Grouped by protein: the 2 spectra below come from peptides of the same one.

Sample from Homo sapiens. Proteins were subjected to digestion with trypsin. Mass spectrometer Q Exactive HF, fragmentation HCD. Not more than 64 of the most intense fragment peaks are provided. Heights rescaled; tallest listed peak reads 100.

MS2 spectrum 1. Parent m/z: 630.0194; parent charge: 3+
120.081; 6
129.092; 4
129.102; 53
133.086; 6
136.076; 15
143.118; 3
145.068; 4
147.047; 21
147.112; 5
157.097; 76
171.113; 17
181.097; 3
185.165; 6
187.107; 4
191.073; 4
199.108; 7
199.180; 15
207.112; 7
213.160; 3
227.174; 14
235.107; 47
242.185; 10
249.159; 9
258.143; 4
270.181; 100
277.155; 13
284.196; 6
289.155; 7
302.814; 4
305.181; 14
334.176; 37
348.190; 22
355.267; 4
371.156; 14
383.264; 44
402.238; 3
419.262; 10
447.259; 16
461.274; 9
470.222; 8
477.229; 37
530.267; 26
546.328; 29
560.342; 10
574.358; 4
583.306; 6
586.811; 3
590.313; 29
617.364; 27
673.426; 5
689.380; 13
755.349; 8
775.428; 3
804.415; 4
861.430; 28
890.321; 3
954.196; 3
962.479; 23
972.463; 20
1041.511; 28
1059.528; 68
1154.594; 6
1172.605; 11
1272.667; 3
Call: (carb)-LLIYAVLPTGDVIGDSAK [90%]
Fragment assignments:
b2: 270.181
b1: 157.097
y11: 1059.528
a1: 129.102
int. YA: 235.107
b3: 383.264
int. YAV: 334.176
y5: 477.229
y6: 590.313
b4: 546.328
y9: 861.430
y11-H2O: 1041.511
b5: 617.364
y11^2+: 530.267
y10: 962.479
int. IYA: 348.190
int. AV: 171.113
int. IYAV: 447.259
int. LI-CO: 199.180
imm. Y: 136.076
y3: 305.181
int. LI: 227.174
int. PTGD: 371.156
y7: 689.380
int. IY: 277.155
y12: 1172.605
a2: 242.185
int. LIYA: 461.274
int. IY-CO: 249.159
int. PTGDV: 470.222
int. PT: 199.108
int. YA-CO: 207.112
int. AVL: 284.196
int. PTGDVI: 583.306
int. VL-CO: 185.165
y12-H2O: 1154.594
y1: 147.112
a3: 355.267
y8: 804.415
int. AV-CO: 143.118
int. PT-H2O: 181.097
int. VL: 213.160
y12^2+: 586.811

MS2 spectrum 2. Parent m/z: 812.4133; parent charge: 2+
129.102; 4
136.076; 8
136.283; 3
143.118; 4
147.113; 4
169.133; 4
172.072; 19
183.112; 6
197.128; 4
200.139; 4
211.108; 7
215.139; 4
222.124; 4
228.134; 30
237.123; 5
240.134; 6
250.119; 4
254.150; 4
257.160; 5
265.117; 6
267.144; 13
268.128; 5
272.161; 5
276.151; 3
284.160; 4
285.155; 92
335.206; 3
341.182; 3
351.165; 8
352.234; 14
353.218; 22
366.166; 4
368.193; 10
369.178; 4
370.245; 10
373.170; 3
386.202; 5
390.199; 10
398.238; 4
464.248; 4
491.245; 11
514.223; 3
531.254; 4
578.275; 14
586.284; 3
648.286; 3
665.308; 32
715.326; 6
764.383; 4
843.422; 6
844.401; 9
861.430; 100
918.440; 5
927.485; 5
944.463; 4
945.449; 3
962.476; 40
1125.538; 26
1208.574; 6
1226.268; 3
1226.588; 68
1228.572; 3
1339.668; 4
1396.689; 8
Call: INGITYTPVSSTNEK [99%]
Fragment assignments:
y8: 861.430
b3: 285.155
y11: 1226.588
y9: 962.476
y6: 665.308
b2: 228.134
y10: 1125.538
int. NG: 172.072
y5: 578.275
b3-H2O: 267.144
y4: 491.245
a4: 370.245
y3: 390.199
y8-NH3: 844.401
y13: 1396.689
imm. Y: 136.076
b2-NH3: 211.108
b8-NH3: 843.422
int. TY: 265.117
y11-H2O: 1208.574
b3-NH3: 268.128
int. NGIT: 386.202
int. TY-CO: 237.123
a3: 257.160
int. GIT: 272.161
a2: 200.139
y1: 147.113
int. PV: 197.128
int. IT: 215.139
y1-H2O: 129.102
int. GIT-H2O: 254.150
y7: 764.383
y12: 1339.668
int. TYT: 366.166
y9-H2O: 944.463
int. PV-CO: 169.133
b4: 398.238
int. PVS: 284.160
y3-NH3: 373.170
y6-NH3: 648.286
int. PVSSTN: 586.284
y2: 276.151
y9-NH3: 945.449

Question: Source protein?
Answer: Alpha-2-macroglobulin (A2M, P01023).

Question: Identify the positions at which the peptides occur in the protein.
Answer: LLIYAVLPTGDVIGDSAK (540-557), INGITYTPVSSTNEK (650-664).

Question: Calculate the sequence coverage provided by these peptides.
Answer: Coverage = 33/1474 residues = 2%.